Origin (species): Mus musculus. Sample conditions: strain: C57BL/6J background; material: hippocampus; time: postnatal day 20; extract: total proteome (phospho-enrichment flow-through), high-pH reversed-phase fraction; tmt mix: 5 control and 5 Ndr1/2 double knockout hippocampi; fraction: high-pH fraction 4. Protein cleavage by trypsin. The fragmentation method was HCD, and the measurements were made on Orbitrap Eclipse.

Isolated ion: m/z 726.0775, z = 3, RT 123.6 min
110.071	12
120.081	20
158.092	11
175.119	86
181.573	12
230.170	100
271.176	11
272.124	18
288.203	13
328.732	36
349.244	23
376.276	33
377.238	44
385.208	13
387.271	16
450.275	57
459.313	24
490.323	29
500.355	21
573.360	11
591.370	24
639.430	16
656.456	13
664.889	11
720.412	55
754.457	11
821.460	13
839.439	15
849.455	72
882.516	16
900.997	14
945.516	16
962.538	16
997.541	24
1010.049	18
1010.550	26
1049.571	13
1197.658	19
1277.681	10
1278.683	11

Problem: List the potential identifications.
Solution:
#1 [TMT6plex]-FLTEELSLDQDRIVIR, confident

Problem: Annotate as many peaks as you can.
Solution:
120.081,imm F
158.092,y1-NH3+
175.119,y1+
230.170,tag ion
271.176,y2-NH3+
288.203,y2+
328.732,y5++
349.244,a1+
377.238,b1+
387.271,y3+
450.275,y7++
490.323,b2+
500.355,y4+
573.360,b3-H2O+
591.370,b3+
639.430,y5-NH3+
656.456,y5+
720.412,b4+
754.457,y6-NH3+
821.460,a5+
849.455,b5+
882.516,y7-NH3+
962.538,b6+
997.541,y8-NH3+
1049.571,b7+
1197.658,y10-NH3+
1277.681,b9+
1278.683,b9+ isotope

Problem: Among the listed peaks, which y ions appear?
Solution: y1, y2, y3, y4, y5 and y7.